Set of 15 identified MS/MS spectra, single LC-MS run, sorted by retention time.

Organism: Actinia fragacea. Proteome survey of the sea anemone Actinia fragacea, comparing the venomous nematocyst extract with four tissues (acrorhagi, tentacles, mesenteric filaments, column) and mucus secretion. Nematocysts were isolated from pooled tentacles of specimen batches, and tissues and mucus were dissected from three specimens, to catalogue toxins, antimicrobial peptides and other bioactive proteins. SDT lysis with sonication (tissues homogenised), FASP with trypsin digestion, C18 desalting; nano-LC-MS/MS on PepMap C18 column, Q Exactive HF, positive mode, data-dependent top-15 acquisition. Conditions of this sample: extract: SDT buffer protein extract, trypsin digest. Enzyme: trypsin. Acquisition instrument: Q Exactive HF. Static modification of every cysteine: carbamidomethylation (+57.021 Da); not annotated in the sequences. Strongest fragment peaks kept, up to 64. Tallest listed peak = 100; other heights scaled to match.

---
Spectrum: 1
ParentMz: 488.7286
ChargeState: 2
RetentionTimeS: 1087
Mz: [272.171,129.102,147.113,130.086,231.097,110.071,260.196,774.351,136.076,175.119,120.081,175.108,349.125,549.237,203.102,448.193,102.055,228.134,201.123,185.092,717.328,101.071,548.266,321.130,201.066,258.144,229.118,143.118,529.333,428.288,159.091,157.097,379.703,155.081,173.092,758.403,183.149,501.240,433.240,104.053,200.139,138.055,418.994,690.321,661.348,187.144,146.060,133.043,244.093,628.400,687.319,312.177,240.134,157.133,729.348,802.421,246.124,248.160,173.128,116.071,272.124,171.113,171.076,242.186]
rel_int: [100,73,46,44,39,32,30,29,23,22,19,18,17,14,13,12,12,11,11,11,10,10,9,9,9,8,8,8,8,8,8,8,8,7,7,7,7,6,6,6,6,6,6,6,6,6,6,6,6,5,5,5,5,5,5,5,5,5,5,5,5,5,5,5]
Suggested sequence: TTSWNDPR, secure
Peaks accounted for: imm W (159.091); a(2) (175.108); y(1) (175.119); b(2)-H2O (185.092); b(2) (203.102); b(3)-H2O (272.124); y(2) (272.171); y(4) (501.240); y(5) (687.319); y(6) (774.351)

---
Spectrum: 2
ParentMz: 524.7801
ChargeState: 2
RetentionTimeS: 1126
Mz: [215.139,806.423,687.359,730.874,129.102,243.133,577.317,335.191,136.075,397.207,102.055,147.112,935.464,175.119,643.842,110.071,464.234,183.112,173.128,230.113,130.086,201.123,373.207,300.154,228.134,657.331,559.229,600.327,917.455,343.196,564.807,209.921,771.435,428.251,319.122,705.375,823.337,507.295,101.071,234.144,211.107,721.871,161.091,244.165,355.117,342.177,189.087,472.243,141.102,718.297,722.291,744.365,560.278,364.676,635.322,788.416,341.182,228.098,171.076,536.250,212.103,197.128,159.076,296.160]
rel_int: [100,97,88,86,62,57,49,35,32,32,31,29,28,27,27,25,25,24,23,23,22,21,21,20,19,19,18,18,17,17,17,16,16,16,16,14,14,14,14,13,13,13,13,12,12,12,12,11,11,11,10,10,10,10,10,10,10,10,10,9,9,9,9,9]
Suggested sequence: LETQLETSK, secure
Peaks accounted for: imm Q (101.071); imm E (102.055); y(1)-H2O (129.102); y(1)-NH3 (130.086); y(1) (147.112); a(2) (215.139); y(2) (234.144); b(2) (243.133); y(3) (335.191); int TQL (343.196); y(4) (464.234); b(4) (472.243); y(5) (577.317); y(6)-H2O (687.359); y(6) (705.375); y(7)-H2O (788.416); y(7) (806.423); y(8)-H2O (917.455); y(8) (935.464)

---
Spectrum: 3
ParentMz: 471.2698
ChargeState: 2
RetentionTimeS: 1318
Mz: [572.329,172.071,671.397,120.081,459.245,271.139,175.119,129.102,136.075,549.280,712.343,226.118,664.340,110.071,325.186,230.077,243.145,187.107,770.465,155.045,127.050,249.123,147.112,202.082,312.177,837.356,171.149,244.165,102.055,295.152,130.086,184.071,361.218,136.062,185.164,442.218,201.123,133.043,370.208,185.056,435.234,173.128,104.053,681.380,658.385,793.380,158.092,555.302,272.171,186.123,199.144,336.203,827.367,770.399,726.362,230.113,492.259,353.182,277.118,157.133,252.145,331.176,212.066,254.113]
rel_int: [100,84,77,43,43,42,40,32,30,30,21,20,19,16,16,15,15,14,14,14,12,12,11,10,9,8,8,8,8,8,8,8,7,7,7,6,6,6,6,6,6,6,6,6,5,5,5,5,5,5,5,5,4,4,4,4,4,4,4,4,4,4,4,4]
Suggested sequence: GNVVIFHR, secure
Peaks accounted for: imm H (110.071); imm F (120.081); b(2)-NH3 (155.045); y(1)-NH3 (158.092); int VV-CO (171.149); b(2) (172.071); y(1) (175.119); int VV (199.144); a(3) (243.145); b(3)-NH3 (254.113); b(3) (271.139); y(2)-NH3 (295.152); y(2) (312.177); y(5) 2+ (336.203); b(4)-NH3 (353.182); b(4) (370.208); y(3)-NH3 (442.218); y(3) (459.245); y(4)-NH3 (555.302); y(4) (572.329); y(5) (671.397); y(6) (770.465)

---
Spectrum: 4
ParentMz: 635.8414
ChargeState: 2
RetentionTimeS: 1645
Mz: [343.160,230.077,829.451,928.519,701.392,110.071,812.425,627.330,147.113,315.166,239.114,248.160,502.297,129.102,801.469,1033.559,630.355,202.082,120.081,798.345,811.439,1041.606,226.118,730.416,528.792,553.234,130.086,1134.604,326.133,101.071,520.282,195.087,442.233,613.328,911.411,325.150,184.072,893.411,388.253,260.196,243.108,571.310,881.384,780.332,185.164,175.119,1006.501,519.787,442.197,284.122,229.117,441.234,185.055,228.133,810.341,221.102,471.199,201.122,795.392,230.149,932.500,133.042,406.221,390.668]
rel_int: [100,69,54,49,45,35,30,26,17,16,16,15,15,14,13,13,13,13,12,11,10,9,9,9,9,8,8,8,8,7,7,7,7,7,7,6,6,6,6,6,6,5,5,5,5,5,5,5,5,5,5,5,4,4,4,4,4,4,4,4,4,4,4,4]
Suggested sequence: NDLVQAQNQLK, secure
Peaks accounted for: imm Q (101.071); y(1)-H2O (129.102); y(1)-NH3 (130.086); y(1) (147.113); int DL-CO (201.122); a(2) (202.082); int VQ (228.133); int DL (229.117); b(2) (230.077); int QN (243.108); y(2) (260.196); a(3) (315.166); b(3)-H2O (325.150); b(3)-NH3 (326.133); b(3) (343.160); y(3) (388.253); b(4) (442.233); y(4) (502.297); y(5)-NH3 (613.328); prec-NH3 2+ (627.330); y(5) (630.355); y(6) (701.392); y(7)-NH3 (812.425); y(7) (829.451); y(8) (928.519); y(9) (1041.606)
Apparently also in the isolation window: HTTMPTEIITK [z=2] - b(2) (239.114); y(2) (248.160); b(4) (471.199); b(7) (798.345); y(7) (801.469); y(9) (1033.559); y(10) (1134.604)

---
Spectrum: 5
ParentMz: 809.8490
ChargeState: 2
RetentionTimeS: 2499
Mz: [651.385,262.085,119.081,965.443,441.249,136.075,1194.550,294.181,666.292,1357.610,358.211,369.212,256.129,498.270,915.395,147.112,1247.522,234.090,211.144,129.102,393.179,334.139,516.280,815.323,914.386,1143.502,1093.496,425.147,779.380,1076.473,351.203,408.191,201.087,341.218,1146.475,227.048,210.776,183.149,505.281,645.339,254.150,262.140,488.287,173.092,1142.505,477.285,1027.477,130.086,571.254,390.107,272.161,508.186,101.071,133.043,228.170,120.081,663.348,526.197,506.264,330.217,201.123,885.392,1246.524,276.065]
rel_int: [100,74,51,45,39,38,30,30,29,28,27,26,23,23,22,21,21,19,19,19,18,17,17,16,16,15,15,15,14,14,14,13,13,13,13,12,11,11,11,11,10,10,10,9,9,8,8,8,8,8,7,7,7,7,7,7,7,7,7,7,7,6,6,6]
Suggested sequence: TCYTQGEICIMDK, secure
Peaks accounted for: imm Q (101.071); y(1)-H2O (129.102); y(1)-NH3 (130.086); imm C(cam) (133.043); imm Y (136.075); y(1) (147.112); a(2) (234.090); b(2) (262.085); y(2) (262.140); y(3) (393.179); b(3) (425.147); y(4) (506.264); b(4)-H2O (508.186); b(4) (526.197); y(5) (666.292); y(6) (779.380); y(8) (965.443); y(9)-NH3 (1076.473); y(9) (1093.496); y(10) (1194.550); y(11) (1357.610)

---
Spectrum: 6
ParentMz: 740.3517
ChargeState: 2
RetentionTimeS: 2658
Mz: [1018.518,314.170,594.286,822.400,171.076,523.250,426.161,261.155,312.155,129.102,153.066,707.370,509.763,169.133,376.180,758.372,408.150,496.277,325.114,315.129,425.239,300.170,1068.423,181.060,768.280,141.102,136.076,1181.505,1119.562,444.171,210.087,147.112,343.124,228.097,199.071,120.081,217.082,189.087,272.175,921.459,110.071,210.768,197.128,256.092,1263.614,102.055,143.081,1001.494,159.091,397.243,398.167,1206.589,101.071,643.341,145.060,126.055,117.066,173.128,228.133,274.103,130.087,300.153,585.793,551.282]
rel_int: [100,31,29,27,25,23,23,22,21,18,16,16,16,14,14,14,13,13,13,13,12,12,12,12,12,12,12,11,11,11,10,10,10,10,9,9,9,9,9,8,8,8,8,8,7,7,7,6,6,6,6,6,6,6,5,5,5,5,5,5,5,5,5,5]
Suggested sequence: ESGSTPVDIAFDNK, secure
Peaks accounted for: a(1) (102.055); int SG-CO (117.066); imm F (120.081); y(1)-H2O (129.102); y(1)-NH3 (130.087); int SG (145.060); y(1) (147.112); int PV-CO (169.133); a(2) (189.087); int PV (197.128); b(2)-H2O (199.071); b(2) (217.082); b(3)-H2O (256.092); y(2) (261.155); b(3) (274.103); int DIA (300.153); int PVD (312.155); b(4)-H2O (343.124); y(3) (376.180); int PVDI (425.239); b(5)-H2O (444.171); int PVDIA (496.277); y(9) 2+ (509.763); y(4) (523.250); y(10)-H2O 2+ (551.282); y(5) (594.286); int PVDIAF (643.341); y(6) (707.370); y(7) (822.400); y(8) (921.459); y(9)-NH3 (1001.494); y(9) (1018.518); y(10) (1119.562); y(11) (1206.589); y(12) (1263.614)

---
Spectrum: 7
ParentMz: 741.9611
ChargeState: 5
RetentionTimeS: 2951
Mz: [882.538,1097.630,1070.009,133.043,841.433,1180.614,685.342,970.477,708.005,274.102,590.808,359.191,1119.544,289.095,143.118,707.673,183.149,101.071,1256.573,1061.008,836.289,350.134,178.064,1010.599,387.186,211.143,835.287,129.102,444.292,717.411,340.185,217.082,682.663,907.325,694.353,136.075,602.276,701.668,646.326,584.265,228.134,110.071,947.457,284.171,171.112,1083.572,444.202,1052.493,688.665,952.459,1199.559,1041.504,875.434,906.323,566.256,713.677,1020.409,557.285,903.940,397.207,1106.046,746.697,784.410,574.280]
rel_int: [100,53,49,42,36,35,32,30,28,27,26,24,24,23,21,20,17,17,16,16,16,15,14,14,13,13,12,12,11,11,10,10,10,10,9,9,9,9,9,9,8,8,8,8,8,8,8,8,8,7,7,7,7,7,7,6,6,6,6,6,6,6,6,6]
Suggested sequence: GLEEHKPVAMFITHSESSTGVCQPLEGVGALCHK, secure
Peaks accounted for: imm Q (101.071); imm H (110.071); y(1)-H2O (129.102); imm C(cam) (133.043); a(2) (143.118); b(2) (171.112); int VGA (228.134); y(2) (284.171); int PLE (340.185); int PLEG (397.207); y(3) (444.202); y(4) (557.285); b(5) (566.256); y(11) 2+ (590.808); y(12)-NH3 2+ (646.326); y(6) (685.342); b(6) (694.353); b(20) 3+ (713.677); b(21) 3+ (746.697); y(7) (784.410); y(8) (841.433); b(16) 2+ (903.940); b(17) 2+ (947.457); y(9)-H2O (952.459); y(9) (970.477); b(19) 2+ (1041.504); b(20)-H2O 2+ (1061.008); b(20) 2+ (1070.009); b(21) 2+ (1119.544); y(11) (1180.614); b(22) 2+ (1199.559)

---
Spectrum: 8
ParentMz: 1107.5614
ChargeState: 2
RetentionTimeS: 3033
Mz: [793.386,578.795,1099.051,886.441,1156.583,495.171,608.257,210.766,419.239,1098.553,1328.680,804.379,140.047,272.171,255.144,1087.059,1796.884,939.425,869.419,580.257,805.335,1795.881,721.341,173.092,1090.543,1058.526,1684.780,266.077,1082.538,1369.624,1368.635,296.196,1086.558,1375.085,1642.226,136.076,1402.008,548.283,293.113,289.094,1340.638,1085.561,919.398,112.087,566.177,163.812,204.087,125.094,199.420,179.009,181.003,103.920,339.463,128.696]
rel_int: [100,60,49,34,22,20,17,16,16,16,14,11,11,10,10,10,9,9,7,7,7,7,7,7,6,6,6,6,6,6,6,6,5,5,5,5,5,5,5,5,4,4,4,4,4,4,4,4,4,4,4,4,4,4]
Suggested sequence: ISITVDSINDNRPPGSEFPR, probable
Peaks accounted for: imm R-NH3 (112.087); y(2)-NH3 (255.144); y(2) (272.171); b(3)-H2O (296.196); y(3) (419.239); y(4) (548.283); y(10) 2+ (578.795); y(14) 2+ (793.386); y(8)-NH3 (869.419); y(8) (886.441); b(10) (1058.526); prec-H2O 2+ (1098.553); prec-NH3 2+ (1099.051); y(10) (1156.583); b(12) (1328.680); y(12)-NH3 (1368.635); b(17) (1795.881); b(17) isotope (1796.884)

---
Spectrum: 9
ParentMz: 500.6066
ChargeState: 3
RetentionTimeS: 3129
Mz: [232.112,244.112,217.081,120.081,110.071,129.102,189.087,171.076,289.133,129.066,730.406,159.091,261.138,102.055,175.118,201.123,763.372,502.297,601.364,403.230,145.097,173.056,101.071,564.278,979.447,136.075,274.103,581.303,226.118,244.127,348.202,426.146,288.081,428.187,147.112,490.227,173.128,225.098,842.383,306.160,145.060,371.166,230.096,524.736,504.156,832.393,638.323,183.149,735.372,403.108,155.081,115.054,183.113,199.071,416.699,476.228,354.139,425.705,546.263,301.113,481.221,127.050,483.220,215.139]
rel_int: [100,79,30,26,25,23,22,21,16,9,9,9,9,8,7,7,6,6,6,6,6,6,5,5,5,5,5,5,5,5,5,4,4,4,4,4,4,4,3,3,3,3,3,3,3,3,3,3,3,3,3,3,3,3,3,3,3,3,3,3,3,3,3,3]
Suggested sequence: AGVAEQTIEVVVER, probable
Peaks accounted for: a(2) (101.071); imm E (102.055); b(2) (129.066); y(1) (175.118); y(3) (403.230); y(4) (502.297); y(5) (601.364); y(6) (730.406)

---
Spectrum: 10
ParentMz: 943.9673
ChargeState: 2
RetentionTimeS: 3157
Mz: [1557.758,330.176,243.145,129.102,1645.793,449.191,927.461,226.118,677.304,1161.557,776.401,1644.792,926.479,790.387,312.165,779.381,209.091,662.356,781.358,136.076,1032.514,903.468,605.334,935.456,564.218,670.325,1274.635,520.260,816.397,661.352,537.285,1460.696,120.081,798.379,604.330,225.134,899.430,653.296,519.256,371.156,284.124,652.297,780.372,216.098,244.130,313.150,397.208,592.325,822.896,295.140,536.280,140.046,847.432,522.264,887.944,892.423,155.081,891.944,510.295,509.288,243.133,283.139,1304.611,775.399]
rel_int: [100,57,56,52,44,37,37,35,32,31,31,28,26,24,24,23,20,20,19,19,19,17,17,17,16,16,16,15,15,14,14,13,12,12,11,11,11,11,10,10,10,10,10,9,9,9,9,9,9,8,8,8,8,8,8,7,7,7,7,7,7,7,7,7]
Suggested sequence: NKSPGEIEELILDNCR, secure
Peaks accounted for: int PG (155.081); b(2)-H2O (225.134); b(2)-NH3 (226.118); int EI (243.133); b(2) (243.145); int PGE (284.124); b(3)-H2O (312.165); b(3)-NH3 (313.150); b(3) (330.176); int SPGE (371.156); int PGEI (397.208); y(3) (449.191); y(4) (564.218); b(12) 2+ (662.356); y(5) (677.304); y(13) 2+ (779.381); y(6) (790.387); y(14) 2+ (822.896); y(7) (903.468); prec-NH3 2+ (935.456); y(8) (1032.514); y(9) (1161.557); y(10) (1274.635); y(12) (1460.696); y(13) (1557.758); y(14) (1644.792); y(14) isotope (1645.793)

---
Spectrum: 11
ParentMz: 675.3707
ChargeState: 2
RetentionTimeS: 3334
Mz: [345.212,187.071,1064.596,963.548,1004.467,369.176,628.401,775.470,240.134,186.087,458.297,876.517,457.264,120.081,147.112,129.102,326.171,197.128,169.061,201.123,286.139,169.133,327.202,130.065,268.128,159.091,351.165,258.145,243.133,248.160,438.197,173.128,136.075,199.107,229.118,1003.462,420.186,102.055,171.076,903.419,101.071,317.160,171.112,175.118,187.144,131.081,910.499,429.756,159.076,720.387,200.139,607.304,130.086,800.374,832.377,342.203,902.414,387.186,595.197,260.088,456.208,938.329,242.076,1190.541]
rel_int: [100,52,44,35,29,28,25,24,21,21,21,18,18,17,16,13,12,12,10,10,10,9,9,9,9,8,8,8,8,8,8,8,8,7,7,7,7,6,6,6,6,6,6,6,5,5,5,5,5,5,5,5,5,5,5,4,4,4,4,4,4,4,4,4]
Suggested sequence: EGVTSTFGLLPTK, secure
Peaks accounted for: a(1) (102.055); imm F (120.081); y(1)-H2O (129.102); y(1)-NH3 (130.086); y(1) (147.112); a(2) (159.076); b(2)-H2O (169.061); int GL (171.112); int VT-CO (173.128); b(2) (187.071); int PT (199.107); int VT (201.123); y(2) (248.160); a(3) (258.145); b(3)-H2O (268.128); b(3) (286.139); y(3)-H2O (327.202); y(3) (345.212); b(4)-H2O (369.176); b(4) (387.186); y(8)-H2O 2+ (429.756); b(5)-H2O (456.208); y(4) (458.297); y(6) (628.401); y(7) (775.470); y(8) (876.517); y(9) (963.548); y(10) (1064.596)

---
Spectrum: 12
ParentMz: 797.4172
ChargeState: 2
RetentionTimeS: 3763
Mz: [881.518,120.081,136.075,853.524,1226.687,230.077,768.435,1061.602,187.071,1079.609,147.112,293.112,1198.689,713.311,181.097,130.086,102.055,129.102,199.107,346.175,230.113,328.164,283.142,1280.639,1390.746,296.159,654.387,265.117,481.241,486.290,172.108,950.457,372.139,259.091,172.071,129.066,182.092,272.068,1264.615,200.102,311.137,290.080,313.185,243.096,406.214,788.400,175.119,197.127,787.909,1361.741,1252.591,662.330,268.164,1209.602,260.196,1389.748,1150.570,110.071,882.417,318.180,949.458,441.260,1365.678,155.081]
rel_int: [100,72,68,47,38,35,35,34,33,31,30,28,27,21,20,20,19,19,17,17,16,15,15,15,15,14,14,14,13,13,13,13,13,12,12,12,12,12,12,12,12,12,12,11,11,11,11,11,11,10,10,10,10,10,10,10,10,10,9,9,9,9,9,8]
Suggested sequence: RVILGDNLPTFYEG, probable
Peaks accounted for: imm E (102.055); imm F (120.081); imm Y (136.075); y(2)-H2O (187.071); int PTF-H2O (328.164); int PTF (346.175); b(8) 2+ (441.260); b(6) (654.387); y(6) (713.311); b(7) (768.435); prec-H2O 2+ (788.400); a(8) (853.524); b(8) (881.518); b(10)-H2O (1061.602); b(10) (1079.609); a(11) (1198.689); b(11) (1226.687); b(12) (1389.748); b(12) isotope (1390.746)

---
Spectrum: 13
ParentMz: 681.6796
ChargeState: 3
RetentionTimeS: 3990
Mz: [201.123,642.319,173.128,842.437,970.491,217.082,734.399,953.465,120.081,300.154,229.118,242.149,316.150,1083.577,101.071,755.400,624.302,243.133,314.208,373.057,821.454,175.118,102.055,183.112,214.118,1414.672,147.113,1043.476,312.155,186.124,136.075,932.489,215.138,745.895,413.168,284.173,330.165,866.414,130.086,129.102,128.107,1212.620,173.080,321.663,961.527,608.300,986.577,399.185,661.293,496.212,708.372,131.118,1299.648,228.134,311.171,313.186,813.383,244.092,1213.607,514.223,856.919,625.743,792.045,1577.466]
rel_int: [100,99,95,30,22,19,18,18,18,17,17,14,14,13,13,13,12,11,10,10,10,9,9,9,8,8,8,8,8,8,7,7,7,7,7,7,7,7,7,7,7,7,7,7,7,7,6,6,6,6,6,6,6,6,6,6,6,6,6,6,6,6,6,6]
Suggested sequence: SLLSEVDSEIQSLPSSSHK, secure
Peaks accounted for: imm Q (101.071); imm E (102.055); y(1)-H2O (129.102); y(1)-NH3 (130.086); y(1) (147.113); a(2) (173.128); b(2)-H2O (183.112); b(2) (201.123); int EI-CO (215.138); int SE (217.082); int EV (229.118); int IQ (242.149); int EI (243.133); y(2) (284.173); int LSE-H2O (312.155); b(3) (314.208); int SEV (316.150); y(6) 2+ (321.663); int LSE (330.165); int PSSSH (496.212); y(6)-H2O (624.302); y(6) (642.319); y(7) (755.400); y(8) (842.437); y(9)-NH3 (953.465); y(9) (970.491); y(10) (1083.577); y(11) (1212.620); y(12) (1299.648); y(13) (1414.672)

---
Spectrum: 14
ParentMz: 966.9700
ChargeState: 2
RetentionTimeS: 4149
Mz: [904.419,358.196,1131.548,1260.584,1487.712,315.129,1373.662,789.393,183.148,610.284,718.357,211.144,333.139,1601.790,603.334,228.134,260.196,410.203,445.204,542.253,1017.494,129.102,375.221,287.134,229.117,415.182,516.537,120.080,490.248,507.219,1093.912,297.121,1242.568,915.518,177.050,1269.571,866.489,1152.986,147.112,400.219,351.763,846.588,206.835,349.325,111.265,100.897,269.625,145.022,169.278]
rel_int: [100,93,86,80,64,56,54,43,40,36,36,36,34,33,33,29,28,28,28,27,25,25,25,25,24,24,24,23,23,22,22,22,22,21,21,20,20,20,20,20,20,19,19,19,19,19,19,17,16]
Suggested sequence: SSGTLNLENIDADLDDIK, secure
Peaks accounted for: y(1)-H2O (129.102); y(1) (147.112); int LN (228.134); int ID (229.117); y(2) (260.196); b(4)-H2O (315.129); b(4) (333.139); y(3)-NH3 (358.196); y(3) (375.221); int IDAD (415.182); y(4) (490.248); b(6)-H2O (542.253); y(5) (603.334); y(6) (718.357); y(7) (789.393); y(8) (904.419); y(9) (1017.494); y(10) (1131.548); y(11)-H2O (1242.568); y(11) (1260.584); y(12) (1373.662); y(13) (1487.712)

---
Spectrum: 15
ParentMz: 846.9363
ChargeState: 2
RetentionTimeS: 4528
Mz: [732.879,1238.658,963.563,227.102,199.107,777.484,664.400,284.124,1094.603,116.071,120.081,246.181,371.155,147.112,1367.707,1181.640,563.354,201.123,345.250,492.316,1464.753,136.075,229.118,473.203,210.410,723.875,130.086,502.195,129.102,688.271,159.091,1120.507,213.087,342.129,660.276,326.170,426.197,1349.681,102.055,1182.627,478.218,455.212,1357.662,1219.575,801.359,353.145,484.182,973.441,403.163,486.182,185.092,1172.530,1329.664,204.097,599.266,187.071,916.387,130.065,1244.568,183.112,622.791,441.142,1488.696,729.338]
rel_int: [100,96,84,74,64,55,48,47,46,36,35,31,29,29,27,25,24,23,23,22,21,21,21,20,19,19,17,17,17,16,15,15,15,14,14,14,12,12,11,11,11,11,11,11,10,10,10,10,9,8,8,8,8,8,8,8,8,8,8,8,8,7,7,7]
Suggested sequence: IDPEGSMWLTAFVVK, secure
Peaks accounted for: imm E (102.055); imm F (120.081); y(1)-H2O (129.102); y(1)-NH3 (130.086); y(1) (147.112); imm W (159.091); int DP-CO (185.092); int EG (187.071); int PE-CO (199.107); a(2) (201.123); int DP (213.087); int PE (227.102); b(2) (229.118); y(2) (246.181); int PEG (284.124); b(3) (326.170); int DPE (342.129); y(3) (345.250); int PEGS (371.155); b(4) (455.212); y(4) (492.316); int PEGSM (502.195); y(5) (563.354); b(6) (599.266); y(6) (664.400); int PEGSMW (688.271); y(13)-H2O 2+ (723.875); y(13) 2+ (732.879); y(7) (777.484); b(8) (916.387); y(8) (963.563); y(9) (1094.603); y(10) (1181.640); y(11) (1238.658); y(12)-H2O (1349.681); y(12) (1367.707); y(13) (1464.753)